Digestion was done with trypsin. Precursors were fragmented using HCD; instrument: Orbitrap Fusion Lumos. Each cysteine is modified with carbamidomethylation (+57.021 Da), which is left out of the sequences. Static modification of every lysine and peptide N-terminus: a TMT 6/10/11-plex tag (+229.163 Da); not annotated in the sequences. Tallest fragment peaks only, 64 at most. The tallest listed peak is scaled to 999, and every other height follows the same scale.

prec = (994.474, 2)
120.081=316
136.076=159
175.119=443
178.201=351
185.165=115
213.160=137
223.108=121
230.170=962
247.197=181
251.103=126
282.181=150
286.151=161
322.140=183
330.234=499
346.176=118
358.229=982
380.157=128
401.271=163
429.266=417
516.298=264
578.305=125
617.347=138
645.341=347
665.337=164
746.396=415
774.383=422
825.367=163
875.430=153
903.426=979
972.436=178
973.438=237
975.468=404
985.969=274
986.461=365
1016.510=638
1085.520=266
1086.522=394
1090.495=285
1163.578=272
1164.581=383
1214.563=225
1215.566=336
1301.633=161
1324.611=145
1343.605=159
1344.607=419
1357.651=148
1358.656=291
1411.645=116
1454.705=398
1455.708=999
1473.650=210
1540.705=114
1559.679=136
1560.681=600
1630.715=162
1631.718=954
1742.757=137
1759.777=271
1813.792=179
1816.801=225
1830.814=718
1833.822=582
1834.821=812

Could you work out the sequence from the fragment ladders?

A precursor at m/z 994.474 with charge 2+ means a neutral mass of 1986.933 Da.

For the y series, read from the C-terminus and start from water plus a proton (19.018):
y1 175.119: +156.101 = R
y(n) 578.305: +403.186 = a gap, left open
y(n) 665.337: +87.032 = S
y(n) 825.367: +160.030 = C(+57.02)
y(n) 972.436: +147.069 = F
y(n) 1085.520: +113.084 = L/I
y(n) 1214.563: +129.043 = E
y(n) 1343.605: +129.042 = E
y(n) 1559.679: +216.074 = possibly D + T, or E + S
y(n) 1630.715: +71.036 = A
From the final y ion to the whole peptide (MH+): 357.23 = Q with the terminal +229.16

With a proton (1.007) as the starting point, the b ladder from the N-terminus reads:
b1 358.229: +357.222 = Q with the terminal +229.16
b2 429.266: +71.037 = A
b3 516.298: +87.032 = S
b4 645.341: +129.043 = E
b5 774.383: +129.042 = E
b6 903.426: +129.043 = E
b7 1016.510: +113.084 = L/I
b8 1163.578: +147.068 = F

Putting the steps together: QASEEELFCS[403.186 Da]R. This is not a full sequence. Leu and Ile weigh the same, so both are written L.

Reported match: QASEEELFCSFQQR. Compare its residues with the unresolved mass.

403.186 = FQQ (calculated 403.186)
The peptide's calculated mass is 1986.931 Da.

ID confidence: high
Explained peaks:
  120.081 imm. F
  175.119 y(1)
  230.170 whole tag
  286.151 y(2)-NH3
  330.234 a(1)
  358.229 b(1)
  401.271 a(2)
  429.266 b(2)
  516.298 b(3)
  578.305 y(4)
  617.347 a(4)
  645.341 b(4)
  665.337 y(5)
  774.383 b(5)
  825.367 y(6)
  875.430 a(6)
  903.426 b(6)
  972.436 y(7)
  985.969 p-NH3++
  1016.510 b(7)
  1085.520 y(8)
  1163.578 b(8)
  1164.581 b(8) isotope
  1214.563 y(9)
  1215.566 y(9) isotope
  1343.605 y(10)
  1559.679 y(12)
  1630.715 y(13)